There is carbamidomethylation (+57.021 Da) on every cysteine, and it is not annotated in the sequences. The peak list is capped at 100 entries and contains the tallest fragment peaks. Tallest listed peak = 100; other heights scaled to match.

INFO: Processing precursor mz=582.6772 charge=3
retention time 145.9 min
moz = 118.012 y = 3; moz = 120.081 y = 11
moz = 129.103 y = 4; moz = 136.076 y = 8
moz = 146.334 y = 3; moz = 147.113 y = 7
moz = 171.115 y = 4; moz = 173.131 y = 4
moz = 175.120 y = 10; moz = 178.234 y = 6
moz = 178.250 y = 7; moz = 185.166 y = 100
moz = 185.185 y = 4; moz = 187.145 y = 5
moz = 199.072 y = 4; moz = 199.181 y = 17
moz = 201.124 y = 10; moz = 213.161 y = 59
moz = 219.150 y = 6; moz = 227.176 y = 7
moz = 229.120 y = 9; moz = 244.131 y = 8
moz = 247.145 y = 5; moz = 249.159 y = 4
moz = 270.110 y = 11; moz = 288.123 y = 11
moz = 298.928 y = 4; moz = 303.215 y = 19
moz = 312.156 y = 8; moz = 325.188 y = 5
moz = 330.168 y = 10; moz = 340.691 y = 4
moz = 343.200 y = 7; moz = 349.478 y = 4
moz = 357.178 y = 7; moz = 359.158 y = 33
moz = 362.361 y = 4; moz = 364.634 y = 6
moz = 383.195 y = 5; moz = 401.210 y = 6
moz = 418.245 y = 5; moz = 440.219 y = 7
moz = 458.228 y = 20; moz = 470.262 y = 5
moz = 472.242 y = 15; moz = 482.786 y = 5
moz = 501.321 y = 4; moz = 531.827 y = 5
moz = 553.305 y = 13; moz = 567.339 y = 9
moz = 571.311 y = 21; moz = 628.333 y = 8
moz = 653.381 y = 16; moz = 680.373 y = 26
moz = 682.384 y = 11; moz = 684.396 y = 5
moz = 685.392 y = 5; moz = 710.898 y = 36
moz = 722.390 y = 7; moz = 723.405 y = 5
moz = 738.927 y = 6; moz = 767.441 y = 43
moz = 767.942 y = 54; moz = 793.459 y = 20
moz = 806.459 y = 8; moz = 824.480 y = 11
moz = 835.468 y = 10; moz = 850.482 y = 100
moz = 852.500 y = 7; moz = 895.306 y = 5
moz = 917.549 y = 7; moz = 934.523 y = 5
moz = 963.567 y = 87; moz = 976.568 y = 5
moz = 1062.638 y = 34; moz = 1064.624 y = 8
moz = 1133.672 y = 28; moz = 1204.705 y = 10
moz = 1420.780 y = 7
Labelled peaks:
147.113,y1
303.215,y2
418.245,y3
680.373,y5
340.691,y5^2
793.459,y6
850.482,y7
963.567,y8
1062.638,y9
531.827,y9^2
1133.672,y10
567.339,y10^2
1204.705,y11
653.381,y12^2
1420.780,y13
710.898,y13^2
767.441,y14^2
213.161,b2
684.396,b7
129.103,y1-H2O
185.166,a2
171.115,internal-AV
199.181,internal-LI-CO
201.124,internal-ID-CO
227.176,internal-LI
229.120,internal-ID
244.131,internal-TAA
270.110,internal-DTA-H2O
288.123,internal-DTA
312.156,internal-IDT-H2O
330.168,internal-IDT
343.200,internal-TAAV
359.158,internal-DTAA
136.076,imm. Y
767.942,y14^2 isotope
Proposed sequence: VLIDTAAVLGLVYDRK
Confidence in the match: firm
Modifications: none; Molecular formula: C80H136N20O23; Calculated mass: 1745.0087 Da; Matched intensity: 73%; Bonds covered: 13 of 15; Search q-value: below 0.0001; Protein's organism: Caenorhabditis elegans; Precursor neutral mass: 1745.010 Da

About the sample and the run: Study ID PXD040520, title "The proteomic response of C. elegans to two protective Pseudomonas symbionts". The sample was taken from Caenorhabditis elegans. Experimental condition: material: whole body; genotype: wild type; treatment: Pseudomonas lurida MYb11; time: 12 h post L4 (young adult); medium: peptone-free medium plates. Enzymatic digestion was performed using trypsin. Instrument = Orbitrap Fusion Lumos; fragmentation = HCD.